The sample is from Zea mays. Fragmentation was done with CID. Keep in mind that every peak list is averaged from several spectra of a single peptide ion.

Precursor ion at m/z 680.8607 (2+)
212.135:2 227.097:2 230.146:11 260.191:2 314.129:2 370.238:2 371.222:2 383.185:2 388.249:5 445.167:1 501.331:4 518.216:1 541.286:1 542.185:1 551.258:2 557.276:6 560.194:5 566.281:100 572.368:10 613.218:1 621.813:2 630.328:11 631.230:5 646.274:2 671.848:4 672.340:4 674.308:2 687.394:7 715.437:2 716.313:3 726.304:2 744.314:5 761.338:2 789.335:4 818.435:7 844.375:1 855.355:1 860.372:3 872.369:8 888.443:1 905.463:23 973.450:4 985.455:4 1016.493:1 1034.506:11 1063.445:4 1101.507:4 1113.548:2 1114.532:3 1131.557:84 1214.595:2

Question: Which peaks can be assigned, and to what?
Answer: y2 (260.191), y3 (388.249), y4 (501.331), y5 (572.368), y6 (687.394), y7 (818.435), y8 (905.463), y9 (1034.506), y10 (1131.557), y10^2 (566.281), y11^2 (630.328), b2 (230.146), b6 (674.308), b7 (789.335), b8 (860.372), b9 (973.450), b10 (1101.507), b10^2 (551.258), b11 (1214.595), y3-18 (370.238), y3-17 (371.222), y8-17 (888.443), y9-18 (1016.493), y10-18 (1113.548), y10-17 (1114.532), y10-18^2 (557.276), y11-17^2 (621.813), b2-18 (212.135), a7 (761.338), precursor-18^2 (671.848), precursor-17^2 (672.340), int(PE) (227.097), int(PES) (314.129), int(PESM) (445.167), int(PESMD) (560.194), int(PESMDA) (631.230)

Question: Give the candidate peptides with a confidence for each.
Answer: TKPESMDALQLK
Confidence: very high, 99%

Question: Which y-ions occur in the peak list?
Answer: y2, y3, y4, y5, y6, y7, y8, y9, y10 and y11.

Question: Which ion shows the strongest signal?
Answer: mz=566.281; ion=y10^2; description=the last 10 residues (PESMDALQLK), charge 2+